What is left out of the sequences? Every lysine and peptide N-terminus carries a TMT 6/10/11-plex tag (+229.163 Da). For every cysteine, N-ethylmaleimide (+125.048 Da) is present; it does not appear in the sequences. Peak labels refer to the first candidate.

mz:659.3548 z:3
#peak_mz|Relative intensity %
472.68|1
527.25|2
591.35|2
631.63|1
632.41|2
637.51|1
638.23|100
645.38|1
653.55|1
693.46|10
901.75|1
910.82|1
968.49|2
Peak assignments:
- 693.46: y11++
- 968.49: y8+
Leading candidate: M(ox)VDNFRPLQPLMNR
Reliability: 0.60
Next best: -
Observed mass: 1975.043 Da

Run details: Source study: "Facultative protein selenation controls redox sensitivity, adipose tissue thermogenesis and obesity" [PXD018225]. This one is from Mus musculus. Proteins were cut into peptides with trypsin. Spectra were acquired by CID fragmentation; the instrument was LTQ Orbitrap Velos. Fragment masses are of low resolution, good to about 0.5 m/z.